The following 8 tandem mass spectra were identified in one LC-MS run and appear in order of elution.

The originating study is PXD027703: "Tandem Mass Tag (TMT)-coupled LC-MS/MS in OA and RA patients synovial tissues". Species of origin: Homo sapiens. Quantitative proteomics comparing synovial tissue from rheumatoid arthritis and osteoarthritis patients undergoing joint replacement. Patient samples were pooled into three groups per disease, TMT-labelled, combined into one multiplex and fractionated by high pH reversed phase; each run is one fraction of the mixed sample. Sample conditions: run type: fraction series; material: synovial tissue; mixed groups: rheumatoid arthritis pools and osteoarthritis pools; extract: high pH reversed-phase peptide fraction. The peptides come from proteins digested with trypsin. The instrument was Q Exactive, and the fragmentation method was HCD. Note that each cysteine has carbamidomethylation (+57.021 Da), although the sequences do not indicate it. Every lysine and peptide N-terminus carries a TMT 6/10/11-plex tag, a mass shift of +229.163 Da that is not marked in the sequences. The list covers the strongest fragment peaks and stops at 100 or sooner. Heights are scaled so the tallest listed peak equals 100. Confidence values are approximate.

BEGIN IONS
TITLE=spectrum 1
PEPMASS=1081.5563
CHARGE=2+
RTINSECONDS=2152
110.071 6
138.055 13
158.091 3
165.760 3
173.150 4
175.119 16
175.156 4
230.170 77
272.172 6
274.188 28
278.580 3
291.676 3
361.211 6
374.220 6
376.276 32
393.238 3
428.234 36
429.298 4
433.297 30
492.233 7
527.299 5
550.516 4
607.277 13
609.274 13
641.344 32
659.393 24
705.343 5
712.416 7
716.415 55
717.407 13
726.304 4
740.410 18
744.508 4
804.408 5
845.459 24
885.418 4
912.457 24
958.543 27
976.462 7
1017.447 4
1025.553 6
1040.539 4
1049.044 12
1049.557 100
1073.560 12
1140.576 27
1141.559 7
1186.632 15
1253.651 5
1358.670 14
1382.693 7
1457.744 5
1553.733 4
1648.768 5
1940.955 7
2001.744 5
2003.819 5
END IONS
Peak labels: y1 +K at 376.276 | y2 +G at 433.297 | y4 +PE at 659.393 | y5 +G at 716.415 | y6 +E at 845.459 | y7 +I at 958.543 | y8 +D at 1073.560 | b2 +M(+15.99)D at 492.233 | b4 +VN at 705.343 | b5 +V at 804.408 | b7 +GD at 976.462 | b2-CH4SO at 428.234 | b3-CH4SO at 527.299 | b4-CH4SO at 641.344 | b5-CH4SO at 740.410 | b7-CH4SO at 912.457 | b8-CH4SO at 1025.553 | b9-CH4SO at 1140.576 | b10-CH4SO at 1253.651 | b11-CH4SO at 1382.693 | parent-CH4SO++ at 1049.557 | whole tag at 230.170
Likeliest peptide: M(+15.99)DVNVGDIDIEGPEGK
Reliability: very strong, 99%

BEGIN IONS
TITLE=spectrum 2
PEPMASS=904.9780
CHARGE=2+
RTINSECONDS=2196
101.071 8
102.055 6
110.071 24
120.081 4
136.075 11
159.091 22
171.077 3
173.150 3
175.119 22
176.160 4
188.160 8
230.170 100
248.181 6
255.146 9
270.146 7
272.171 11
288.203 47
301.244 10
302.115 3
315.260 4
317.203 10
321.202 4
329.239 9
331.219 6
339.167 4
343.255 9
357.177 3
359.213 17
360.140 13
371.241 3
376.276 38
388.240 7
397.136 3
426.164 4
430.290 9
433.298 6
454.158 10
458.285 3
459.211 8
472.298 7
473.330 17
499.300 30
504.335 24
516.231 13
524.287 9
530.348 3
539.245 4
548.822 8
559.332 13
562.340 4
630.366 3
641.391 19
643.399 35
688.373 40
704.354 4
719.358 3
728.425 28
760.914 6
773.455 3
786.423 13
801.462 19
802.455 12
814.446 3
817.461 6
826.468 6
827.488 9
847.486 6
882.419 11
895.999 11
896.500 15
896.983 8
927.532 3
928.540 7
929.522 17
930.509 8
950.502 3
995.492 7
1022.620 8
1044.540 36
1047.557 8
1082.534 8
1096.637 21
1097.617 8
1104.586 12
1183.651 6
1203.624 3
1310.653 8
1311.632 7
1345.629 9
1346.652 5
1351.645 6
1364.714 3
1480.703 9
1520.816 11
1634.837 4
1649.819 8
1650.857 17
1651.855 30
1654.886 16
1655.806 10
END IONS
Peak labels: y1 +R at 175.119 | y2 +P at 272.171 | y3 +V at 371.241 | y4 +Q at 499.300 | y7 +SID at 814.446 | y8 +I at 927.532 | y11 +CTY at 1351.645 | y12 +E at 1480.703 | b1 +V at 329.239 | b2 +E at 458.285 | b4 +CT at 719.358 | b5 +Y at 882.419 | b6 +I at 995.492 | b7 +S at 1082.534 | b9 +ID at 1310.653 | b12 +QVP at 1634.837 | y2-NH3 at 255.146 | a1 at 301.244 | a2 at 430.290 | imm Q at 101.071 | imm E at 102.055 | imm Y at 136.075 | whole tag at 230.170
Likeliest peptide: VECTYISIDQVPR
Reliability: very strong, 98%

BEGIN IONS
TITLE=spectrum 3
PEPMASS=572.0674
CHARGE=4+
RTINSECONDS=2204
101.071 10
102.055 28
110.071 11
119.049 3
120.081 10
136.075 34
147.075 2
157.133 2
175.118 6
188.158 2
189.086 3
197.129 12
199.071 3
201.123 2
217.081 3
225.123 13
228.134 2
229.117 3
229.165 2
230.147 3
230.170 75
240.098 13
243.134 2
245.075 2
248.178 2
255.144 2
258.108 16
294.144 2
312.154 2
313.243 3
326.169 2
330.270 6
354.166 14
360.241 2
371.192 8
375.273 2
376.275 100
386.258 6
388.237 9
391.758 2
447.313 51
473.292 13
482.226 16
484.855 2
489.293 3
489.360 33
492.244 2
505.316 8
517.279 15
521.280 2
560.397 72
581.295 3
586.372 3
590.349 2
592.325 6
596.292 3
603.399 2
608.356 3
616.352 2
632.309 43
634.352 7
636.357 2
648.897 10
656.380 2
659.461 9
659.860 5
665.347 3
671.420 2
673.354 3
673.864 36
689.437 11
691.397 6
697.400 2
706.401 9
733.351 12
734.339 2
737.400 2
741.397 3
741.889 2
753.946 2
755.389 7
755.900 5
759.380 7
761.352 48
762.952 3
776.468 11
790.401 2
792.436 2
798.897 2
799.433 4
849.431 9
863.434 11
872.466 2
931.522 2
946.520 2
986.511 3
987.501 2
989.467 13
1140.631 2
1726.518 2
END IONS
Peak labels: y1 +K at 376.275 | y2 +L at 489.360 | y3 +A at 560.397 | y4 +E at 689.437 | y5 +S at 776.468 | y7++ +KY at 648.897 | y8++ +D at 706.401 | y9++ +L at 762.952 | b2 +GT at 388.237 | b3 +E at 517.279 | b4 +D at 632.309 | b5 +E at 761.352 | b7 +LD at 989.467 | b8++ +K at 673.864 | b9++ +Y at 755.389 | b10++ +S at 798.897 | b11++ +E at 863.434 | y4-H2O at 671.420 | y8-H2O++ at 697.400 | y9-H2O++ at 753.946 | b8-NH3++ at 665.347 | b10-NH3++ at 790.401 | a2 at 360.241 | a3 at 489.293 | a5 at 733.351 | int(SE-CO) at 189.086 | int(SE-H2O) at 199.071 | int(LD-CO) at 201.123 | int(SE) at 217.081 | int(EL-H2O) at 225.123 | int(LD) at 229.117 | int(EL) at 243.134 | int(ED) at 245.075 | int(DK) at 473.292 | int(LDK) at 586.372 | int(KYS-H2O) at 590.349 | int(KYS) at 608.356 | int(DKY) at 636.357 | int(KYSE) at 737.400 | imm E at 102.055 | imm Y at 136.075 | whole tag at 230.170
Likeliest peptide: GTEDELDKYSEALK
Reliability: very strong, 99%

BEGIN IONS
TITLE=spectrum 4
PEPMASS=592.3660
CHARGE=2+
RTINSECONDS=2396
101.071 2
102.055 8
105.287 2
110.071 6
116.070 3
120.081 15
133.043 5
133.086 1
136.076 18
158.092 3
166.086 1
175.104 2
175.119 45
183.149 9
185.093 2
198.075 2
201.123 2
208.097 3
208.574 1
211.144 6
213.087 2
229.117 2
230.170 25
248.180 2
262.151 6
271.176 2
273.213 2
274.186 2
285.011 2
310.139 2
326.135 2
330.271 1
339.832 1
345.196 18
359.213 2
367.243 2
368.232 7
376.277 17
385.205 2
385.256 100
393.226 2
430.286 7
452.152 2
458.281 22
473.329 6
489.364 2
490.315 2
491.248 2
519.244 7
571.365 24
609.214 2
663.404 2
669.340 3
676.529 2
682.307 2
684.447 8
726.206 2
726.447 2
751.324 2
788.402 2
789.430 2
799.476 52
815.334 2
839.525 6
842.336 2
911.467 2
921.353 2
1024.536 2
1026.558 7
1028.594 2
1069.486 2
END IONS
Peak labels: y1 +R at 175.119 | y3 +PI at 385.256 | y6 +LID at 726.447 | b1 +D at 345.196 | b2 +I at 458.281 | b3 +L at 571.365 | b4 +I at 684.447 | b5 +D at 799.476 | y1-NH3 at 158.092 | y2-NH3 at 271.176 | y3-H2O at 367.243 | y3-NH3 at 368.232 | a2 at 430.286 | int(PI-CO) at 183.149 | int(DP-CO) at 185.093 | int(ID-CO) at 201.123 | int(PI) at 211.144 | int(DP) at 213.087 | int(ID) at 229.117 | whole tag at 230.170
Likeliest peptide: DILIDPIR
Reliability: very strong, 98%

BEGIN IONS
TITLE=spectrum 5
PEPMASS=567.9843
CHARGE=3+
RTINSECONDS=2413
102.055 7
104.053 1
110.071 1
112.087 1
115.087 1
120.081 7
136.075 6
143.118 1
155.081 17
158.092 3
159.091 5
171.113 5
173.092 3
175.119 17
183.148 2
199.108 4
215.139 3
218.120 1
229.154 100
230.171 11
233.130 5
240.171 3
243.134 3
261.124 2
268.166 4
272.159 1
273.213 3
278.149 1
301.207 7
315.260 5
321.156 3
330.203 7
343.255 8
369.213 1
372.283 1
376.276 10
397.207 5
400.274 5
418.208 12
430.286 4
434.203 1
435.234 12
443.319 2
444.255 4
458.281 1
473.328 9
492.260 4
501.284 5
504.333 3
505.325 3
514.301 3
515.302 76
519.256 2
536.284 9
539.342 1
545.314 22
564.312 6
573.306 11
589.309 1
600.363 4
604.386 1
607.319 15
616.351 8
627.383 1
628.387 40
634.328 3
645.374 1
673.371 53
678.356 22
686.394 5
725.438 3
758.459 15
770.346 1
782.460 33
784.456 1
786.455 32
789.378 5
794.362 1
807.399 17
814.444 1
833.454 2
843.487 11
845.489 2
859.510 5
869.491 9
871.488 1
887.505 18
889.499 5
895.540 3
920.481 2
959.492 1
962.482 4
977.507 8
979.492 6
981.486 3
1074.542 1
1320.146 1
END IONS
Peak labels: y1 +R at 175.119 | y3 +PY at 435.234 | y3++ at 218.120 | y4 +T at 536.284 | y5 +A at 607.319 | y6 +A at 678.356 | y7 +E at 807.399 | y8 +L at 920.481 | y9 +G at 977.507 | b1 +A at 301.207 | b2 +V at 400.274 | b3 +D at 515.302 | b4 +I at 628.387 | b5 +P at 725.438 | b6 +G at 782.460 | b7 +L at 895.540 | y1-NH3 at 158.092 | y2-NH3 at 321.156 | y3-NH3 at 418.208 | y4-NH3 at 519.256 | y5-H2O at 589.309 | y9-H2O at 959.492 | a1 at 273.213 | a2 at 372.283 | int(IPG) at 268.166 | int(PGLE) at 397.207 | imm E at 102.055 | imm R-NH3 at 112.087 | imm Y at 136.075 | whole tag at 230.171
Likeliest peptide: AVDIPGLEAATPYR
Reliability: very strong, 99%
Probable second peptide in the scan: IDDIFER/2 at m/z 568.81, with b2 at 458.281 | y4 at 564.312 | b3 at 573.306 | b4 at 686.394 | y6 at 794.362

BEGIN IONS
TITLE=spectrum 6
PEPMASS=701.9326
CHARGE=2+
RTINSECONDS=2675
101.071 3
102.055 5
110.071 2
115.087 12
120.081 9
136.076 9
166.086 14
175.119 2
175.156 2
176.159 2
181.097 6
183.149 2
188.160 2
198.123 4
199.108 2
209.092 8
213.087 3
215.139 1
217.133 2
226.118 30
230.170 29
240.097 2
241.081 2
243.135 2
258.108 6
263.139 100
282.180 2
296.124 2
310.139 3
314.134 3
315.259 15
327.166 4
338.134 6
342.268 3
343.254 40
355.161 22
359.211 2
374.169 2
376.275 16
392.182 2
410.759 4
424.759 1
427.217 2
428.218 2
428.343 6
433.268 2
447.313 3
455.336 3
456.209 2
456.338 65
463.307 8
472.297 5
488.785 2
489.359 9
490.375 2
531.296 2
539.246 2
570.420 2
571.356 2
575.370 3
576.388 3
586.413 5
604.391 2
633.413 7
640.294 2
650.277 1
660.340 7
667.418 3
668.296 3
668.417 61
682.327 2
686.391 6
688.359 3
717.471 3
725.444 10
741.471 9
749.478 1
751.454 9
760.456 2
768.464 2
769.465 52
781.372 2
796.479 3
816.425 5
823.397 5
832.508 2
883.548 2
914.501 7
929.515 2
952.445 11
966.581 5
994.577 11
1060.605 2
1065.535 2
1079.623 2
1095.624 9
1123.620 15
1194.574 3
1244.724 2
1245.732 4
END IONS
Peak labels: y1 +K at 376.275 | y2 +I at 489.359 | y3 +D at 604.391 | y4 +I at 717.471 | y7 +EVD at 1060.605 | b1 +L at 343.254 | b2 +E at 472.297 | b4 +VD at 686.391 | b6 +ID at 914.501 | a1 at 315.259 | imm E at 102.055 | whole tag at 230.170
Likeliest peptide: LEVDIDIK
Reliability: strong, 90%

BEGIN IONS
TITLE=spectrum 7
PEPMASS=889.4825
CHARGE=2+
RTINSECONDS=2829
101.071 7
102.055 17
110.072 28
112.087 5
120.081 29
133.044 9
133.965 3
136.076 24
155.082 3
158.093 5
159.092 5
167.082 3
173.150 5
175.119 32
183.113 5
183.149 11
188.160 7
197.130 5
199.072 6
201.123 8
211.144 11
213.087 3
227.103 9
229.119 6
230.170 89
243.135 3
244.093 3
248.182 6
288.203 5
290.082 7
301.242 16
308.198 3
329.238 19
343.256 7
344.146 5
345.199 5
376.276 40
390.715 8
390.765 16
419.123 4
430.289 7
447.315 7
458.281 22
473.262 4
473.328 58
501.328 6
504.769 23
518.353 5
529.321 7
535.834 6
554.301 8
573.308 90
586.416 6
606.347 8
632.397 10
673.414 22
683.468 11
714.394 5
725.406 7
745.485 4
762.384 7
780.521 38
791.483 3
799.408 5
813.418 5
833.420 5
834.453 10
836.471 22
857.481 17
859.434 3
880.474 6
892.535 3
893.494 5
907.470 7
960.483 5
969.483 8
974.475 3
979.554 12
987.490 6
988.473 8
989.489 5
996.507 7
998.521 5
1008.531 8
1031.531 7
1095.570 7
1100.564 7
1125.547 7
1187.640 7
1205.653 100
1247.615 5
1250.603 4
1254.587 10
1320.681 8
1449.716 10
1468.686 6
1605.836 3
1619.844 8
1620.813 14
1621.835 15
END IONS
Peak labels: y1 +R at 175.119 | y2 +I at 288.203 | y7 at 791.483 | y8 +T at 892.535 | y9 +S at 979.554 | y11 +PE at 1205.653 | y12 +D at 1320.681 | y13 +E at 1449.716 | b1 +V at 329.238 | b2 +E at 458.281 | b3 +D at 573.308 | b5 +PE at 799.408 | b7 +ST at 987.490 | b8 +L at 1100.564 | b9 +F at 1247.615 | y1-NH3 at 158.093 | y11-H2O at 1187.640 | b7-H2O at 969.483 | a1 at 301.242 | a2 at 430.289 | parent-H2O++ at 880.474 | imm E at 102.055 | imm R-NH3 at 112.087 | imm F at 120.081 | whole tag at 230.170
Likeliest peptide: VEDPESTLFGSVIR
Reliability: very strong, 99%

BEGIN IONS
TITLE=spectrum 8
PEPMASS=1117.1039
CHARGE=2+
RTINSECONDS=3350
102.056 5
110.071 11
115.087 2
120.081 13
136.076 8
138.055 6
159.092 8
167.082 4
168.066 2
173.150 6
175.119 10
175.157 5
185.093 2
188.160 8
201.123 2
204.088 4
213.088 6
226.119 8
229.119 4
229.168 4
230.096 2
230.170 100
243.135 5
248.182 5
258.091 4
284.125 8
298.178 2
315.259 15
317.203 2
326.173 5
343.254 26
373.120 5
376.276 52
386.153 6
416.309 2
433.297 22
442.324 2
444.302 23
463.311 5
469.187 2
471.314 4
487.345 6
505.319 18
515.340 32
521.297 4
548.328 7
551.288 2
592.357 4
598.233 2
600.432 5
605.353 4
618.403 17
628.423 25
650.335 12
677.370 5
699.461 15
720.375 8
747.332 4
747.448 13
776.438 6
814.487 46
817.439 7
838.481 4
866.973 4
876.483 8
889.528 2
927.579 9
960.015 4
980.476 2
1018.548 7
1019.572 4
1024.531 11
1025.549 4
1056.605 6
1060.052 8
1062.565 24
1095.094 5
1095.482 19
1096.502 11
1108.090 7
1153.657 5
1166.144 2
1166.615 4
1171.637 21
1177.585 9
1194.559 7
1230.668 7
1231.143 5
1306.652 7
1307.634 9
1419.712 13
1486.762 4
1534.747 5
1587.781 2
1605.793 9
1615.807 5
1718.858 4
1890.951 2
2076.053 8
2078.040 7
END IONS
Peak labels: y1 +K at 376.276 | y2 +E at 505.319 | y3 +L at 618.403 | y4 +E at 747.448 | y5 +E at 876.483 | y6 +W at 1062.565 | y7 +D at 1177.585 | y9 +LE at 1419.712 | y10 +D at 1534.747 | y11 +A at 1605.793 | y12 +L at 1718.858 | y14 +TA at 1890.951 | b1 +L at 343.254 | b2 +T at 444.302 | b3 +A at 515.340 | b4 +L at 628.423 | b5 +A at 699.461 | b6 +D at 814.487 | b7 +L at 927.579 | b8 +E at 1056.605 | b9 +D at 1171.637 | b11 +WE at 1486.762 | b12 +E at 1615.807 | y11-H2O at 1587.781 | a1 at 315.259 | a2 at 416.309 | a3 at 487.345 | a4 at 600.432 | parent-H2O++ at 1108.090 | int(DL-CO) at 201.123 | int(DL) at 229.119 | int(LE) at 243.135 | imm E at 102.056 | imm W at 159.092 | whole tag at 230.170
Likeliest peptide: LTALADLEDWEELEK
Reliability: very strong, 99%